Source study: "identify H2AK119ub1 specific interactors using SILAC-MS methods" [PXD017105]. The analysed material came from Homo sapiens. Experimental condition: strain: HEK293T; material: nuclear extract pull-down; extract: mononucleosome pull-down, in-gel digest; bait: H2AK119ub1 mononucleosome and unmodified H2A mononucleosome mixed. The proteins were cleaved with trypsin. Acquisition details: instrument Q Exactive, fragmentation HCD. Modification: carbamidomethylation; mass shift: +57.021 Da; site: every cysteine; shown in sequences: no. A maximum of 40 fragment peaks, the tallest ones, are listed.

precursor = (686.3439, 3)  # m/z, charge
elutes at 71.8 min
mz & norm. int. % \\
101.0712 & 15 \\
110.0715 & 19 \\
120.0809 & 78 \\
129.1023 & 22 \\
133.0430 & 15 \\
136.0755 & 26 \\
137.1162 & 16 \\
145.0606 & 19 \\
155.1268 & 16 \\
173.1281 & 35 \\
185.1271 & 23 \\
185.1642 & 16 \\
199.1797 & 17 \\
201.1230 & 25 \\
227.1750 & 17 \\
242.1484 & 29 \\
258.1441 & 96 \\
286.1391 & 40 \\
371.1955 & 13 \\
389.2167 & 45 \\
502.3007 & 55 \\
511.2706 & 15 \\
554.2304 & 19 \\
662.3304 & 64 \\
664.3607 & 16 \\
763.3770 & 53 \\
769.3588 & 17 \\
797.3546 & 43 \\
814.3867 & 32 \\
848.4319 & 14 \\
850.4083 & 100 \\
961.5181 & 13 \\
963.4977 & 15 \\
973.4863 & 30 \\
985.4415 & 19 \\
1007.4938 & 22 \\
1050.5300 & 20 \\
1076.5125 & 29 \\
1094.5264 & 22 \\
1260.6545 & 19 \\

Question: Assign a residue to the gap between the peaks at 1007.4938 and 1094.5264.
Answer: They sit 87.0326 apart, and that matches serine (S) (residue mass 87.0320).

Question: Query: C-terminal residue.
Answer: Arginine, written R.

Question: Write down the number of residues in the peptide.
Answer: A total of 19 residues.

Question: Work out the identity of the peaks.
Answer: y1 (185.1271); y2 (242.1484); y3 (389.2167); y4 (502.3007); y5 (662.3304); y6 (763.3770); y7 (850.4083); y8 (963.4977); y9 (1050.5300); y11 (1260.6545); b2 (145.0606); b8 (797.3546); b10 (1007.4938); b11 (1094.5264); b11-H2O (1076.5125); b15-H2O^2+ (769.3588); int. LS-CO (173.1281); int. LS (201.1230); immonium H (110.0715); immonium F (120.0809); immonium C(cam) (133.0430)

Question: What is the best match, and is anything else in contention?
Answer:
#1 SGVDGPHFPLSLSTCLFGR(+10) - high

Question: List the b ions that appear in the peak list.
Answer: b2, b8, b10 and b11.

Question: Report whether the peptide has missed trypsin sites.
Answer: Zero missed sites.